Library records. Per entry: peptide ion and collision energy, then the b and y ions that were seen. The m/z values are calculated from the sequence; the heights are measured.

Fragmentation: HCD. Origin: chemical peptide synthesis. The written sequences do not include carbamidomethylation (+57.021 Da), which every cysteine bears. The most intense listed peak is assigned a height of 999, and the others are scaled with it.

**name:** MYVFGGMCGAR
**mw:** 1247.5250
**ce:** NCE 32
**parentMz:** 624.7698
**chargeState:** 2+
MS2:
- 175.1190,40 (y1)
- 295.1111,759 (b2)
- 303.1775,30 (y3)
- 394.1795,180 (b3)
- 428.1837,50 (y8++)
- 463.2082,50 (y4)
- 594.2487,30 (y5)
- 651.2701,140 (y6)
- 708.2916,679 (y7)
- 855.3600,999 (y8)
- 954.4284,529 (y9)
- 1117.4917,80 (y10)
$$$$

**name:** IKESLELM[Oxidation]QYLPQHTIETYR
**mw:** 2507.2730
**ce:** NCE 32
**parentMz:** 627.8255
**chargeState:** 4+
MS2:
- 175.1190,70 (y1)
- 242.1863,80 (b2)
- 338.1823,20 (y2)
- 341.1819,10 (y5++)
- 350.6974,30 (b6++)
- 371.2289,60 (b3)
- 382.1964,30 (y9+++)
- 407.2395,30 (b7++)
- 439.2299,80 (y3)
- 458.2609,40 (b4)
- 460.2352,140 (y7++)
- 480.7572,20 (b8++)
- 524.2645,50 (y8++)
- 544.7864,20 (b9++)
- 565.9435,40 (y13+++)
- 568.2725,140 (y4)
- 571.3450,70 (b5)
- 572.7909,999 (y9++)
- 576.2993,20 (b14+++)
- 603.6382,10 (y14+++)
- 626.3181,10 (b10++)
- 629.3329,330 (y10++)
- 681.3566,150 (y5)
- 700.3876,270 (b6)
- 710.8646,140 (y11++)
- 774.8939,110 (y12++)
- 782.4043,250 (y6)
- 799.0703,20 (y19+++)
- 813.4716,190 (b7)
- 848.4116,100 (y13++)
- 904.9536,10 (y14++)
- 919.4632,240 (y7)
- 960.5070,50 (b8)
- 1047.5217,50 (y8)
- 1088.5657,30 (b9)
- 1144.5746,320 (y9)
- 1251.6289,10 (b10)
- 1257.6586,20 (y10)
$$$$

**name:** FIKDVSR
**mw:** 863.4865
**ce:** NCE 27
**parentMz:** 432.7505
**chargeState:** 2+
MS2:
- 175.1190,20 (y1)
- 261.1598,110 (b2)
- 262.1510,20 (y2)
- 302.6743,360 (y5++)
- 359.2163,160 (y6++)
- 361.2194,140 (y3)
- 476.2463,350 (y4)
- 504.2816,30 (b4)
- 604.3413,999 (y5)
- 717.4254,70 (y6)
$$$$

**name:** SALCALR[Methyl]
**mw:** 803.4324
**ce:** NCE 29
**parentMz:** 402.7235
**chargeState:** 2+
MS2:
- 159.0764,280 (b2)
- 189.1346,340 (y1)
- 267.1469,90 (y4++)
- 272.1605,50 (b3)
- 302.2187,120 (y2)
- 323.6889,100 (y5++)
- 373.2558,559 (y3)
- 533.2864,999 (y4)
- 646.3705,599 (y5)
- 717.4076,20 (y6)
$$$$

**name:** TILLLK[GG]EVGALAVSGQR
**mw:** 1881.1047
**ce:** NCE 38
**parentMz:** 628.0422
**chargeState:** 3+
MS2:
- 175.1190,320 (y1)
- 215.1390,859 (b2)
- 328.2231,400 (b3)
- 360.1990,210 (y3)
- 441.3072,150 (b4)
- 447.2310,749 (y4)
- 546.2994,729 (y5)
- 554.3912,60 (b5)
- 617.3365,989 (y6)
- 664.8677,90 (y12++)
- 730.4206,380 (y7)
- 801.4577,200 (y8)
- 834.4938,40 (y15++)
- 858.4792,999 (y9)
- 925.5717,40 (b7)
- 957.5476,529 (y10)
- 1086.5902,599 (y11)
- 1328.7280,90 (y12)
- 1441.8121,50 (y13)
$$$$

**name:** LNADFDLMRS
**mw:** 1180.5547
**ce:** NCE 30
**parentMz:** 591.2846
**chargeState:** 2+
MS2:
- 228.1343,699 (b2)
- 262.1510,100 (y2)
- 299.1714,130 (b3)
- 384.6891,10 (y6++)
- 393.1915,170 (y3)
- 414.1983,80 (b4)
- 506.2755,330 (y4)
- 538.7633,10 (b9++)
- 561.2667,20 (b5)
- 621.3025,410 (y5)
- 768.3709,709 (y6)
- 883.3978,549 (y7)
- 954.4349,999 (y8)
- 1068.4779,330 (y9)
$$$$

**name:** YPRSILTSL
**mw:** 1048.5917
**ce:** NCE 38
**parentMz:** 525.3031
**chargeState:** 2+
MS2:
- 132.1019,759 (y1)
- 219.1339,999 (y2)
- 261.1234,20 (b2)
- 309.1739,20 (b5++)
- 320.1816,60 (y3)
- 416.2398,10 (b7++)
- 417.2245,130 (b3)
- 504.2565,220 (b4)
- 617.3406,699 (b5)
- 633.3818,10 (y6)
- 730.4246,699 (b6)
- 789.4828,40 (y7)
- 831.4723,250 (b7)
- 886.5356,120 (y8)
- 918.5043,130 (b8)
$$$$

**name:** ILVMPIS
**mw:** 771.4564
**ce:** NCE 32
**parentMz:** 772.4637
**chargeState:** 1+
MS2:
- 219.1339,60 (y2)
- 227.1754,999 (b2)
- 316.1867,949 (y3)
- 326.2438,799 (b3)
- 447.2272,240 (y4)
- 457.2843,40 (b4)
- 554.3371,40 (b5)
$$$$

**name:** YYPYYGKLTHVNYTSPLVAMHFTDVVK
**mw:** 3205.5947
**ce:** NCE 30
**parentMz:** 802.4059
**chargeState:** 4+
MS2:
- 147.1128,863 (y1)
- 173.1284,45 (y3++)
- 246.1812,318 (y2)
- 327.1339,954 (b2)
- 345.2496,363 (y3)
- 423.2294,454 (y7++)
- 424.1867,363 (b3)
- 488.7497,182 (y8++)
- 524.2682,182 (y9++)
- 561.3243,272 (y5)
- 573.8024,182 (y10++)
- 630.3445,45 (y11++)
- 678.8708,726 (y12++)
- 686.6874,91 (y18+++)
- 708.3926,590 (y6)
- 720.3700,227 (y19+++)
- 722.3868,454 (y13++)
- 758.0647,45 (y20+++)
- 772.9107,409 (y14++)
- 819.7701,363 (y22+++)
- 845.4516,863 (y7)
- 854.4424,318 (y15++)
- 874.1246,726 (y23+++)
- 911.4638,500 (y16++)
- 928.4790,454 (y24+++)
- 960.8300,999 (y25+++)
- 976.4921,636 (y8)
- 1029.5275,182 (y18++)
- 1031.0094,227 (b17++)
- 1047.5292,818 (y9)
- 1048.5138,500 (b8)
- 1080.5437,227 (b18++)
- 1146.5975,409 (y10)
- 1229.1516,91 (y22++)
- 1259.6816,91 (y11)
- 1356.7344,454 (y12)
- 1443.7665,91 (y13)
- 1544.8141,91 (y14)
$$$$

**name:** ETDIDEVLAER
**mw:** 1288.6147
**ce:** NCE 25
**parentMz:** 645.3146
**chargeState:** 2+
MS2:
- 175.1190,70 (y1)
- 231.0975,90 (b2)
- 304.1616,100 (y2)
- 346.1245,190 (b3)
- 375.1987,320 (y3)
- 459.2086,40 (b4)
- 472.7560,20 (y8++)
- 488.2827,460 (y4)
- 574.2355,30 (b5)
- 580.7933,10 (y10++)
- 587.3511,270 (y5)
- 703.2781,20 (b6)
- 716.3937,290 (y6)
- 802.3465,30 (b7)
- 831.4207,999 (y7)
- 944.5048,130 (y8)
- 1059.5317,280 (y9)
- 1160.5793,10 (y10)
$$$$

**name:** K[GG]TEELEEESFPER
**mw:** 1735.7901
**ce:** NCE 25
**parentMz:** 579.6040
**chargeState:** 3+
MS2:
- 175.1190,80 (y1)
- 201.1108,100 (y3++)
- 274.6450,50 (y4++)
- 304.1616,30 (y2)
- 318.1610,20 (y5++)
- 344.1928,50 (b2)
- 358.1847,20 (b5++)
- 401.2143,999 (y3)
- 422.7060,80 (b6++)
- 447.2036,50 (y7++)
- 473.2354,60 (b3)
- 487.2273,90 (b7++)
- 548.2827,410 (y4)
- 551.7486,50 (b8++)
- 595.2646,40 (b9++)
- 602.2780,290 (b4)
- 635.3148,749 (y5)
- 715.3621,450 (b5)
- 764.3574,390 (y6)
- 844.4047,490 (b6)
- 893.4000,310 (y7)
- 973.4473,280 (b7)
- 1022.4425,40 (y8)
- 1102.4899,70 (b8)
- 1189.5219,80 (b9)
- 1336.5903,20 (b10)
$$$$

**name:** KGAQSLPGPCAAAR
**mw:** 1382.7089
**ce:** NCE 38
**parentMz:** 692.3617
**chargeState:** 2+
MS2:
- 175.1190,80 (y1)
- 186.1237,20 (b2)
- 246.1561,10 (y2)
- 257.1608,40 (b3)
- 317.1932,20 (y3)
- 385.2194,20 (b4)
- 388.2303,20 (y4)
- 472.2514,40 (b5)
- 585.3355,60 (b6)
- 645.3137,40 (y6)
- 702.3351,70 (y7)
- 799.3879,999 (y8)
- 912.4720,110 (y9)
- 999.5040,180 (y10)
- 1127.5626,60 (y11)
- 1198.5997,40 (y12)
- 1255.6212,120 (y13)
$$$$

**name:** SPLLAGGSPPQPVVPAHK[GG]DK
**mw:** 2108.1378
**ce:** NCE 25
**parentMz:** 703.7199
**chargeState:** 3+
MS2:
- 185.0921,150 (b2)
- 298.1761,290 (b3)
- 405.2169,270 (y6++)
- 411.2602,250 (b4)
- 482.2973,360 (b5)
- 552.8116,310 (y9++)
- 665.3673,170 (y11++)
- 683.3723,210 (b8)
- 713.8937,639 (y12++)
- 780.4250,110 (b9)
- 785.9205,160 (y14++)
- 809.4265,669 (y6)
- 814.4312,999 (y15++)
- 849.9497,939 (y16++)
- 906.4918,190 (y17++)
- 908.4948,240 (y7)
- 1005.5364,250 (b11)
- 1104.6160,529 (y9)
$$$$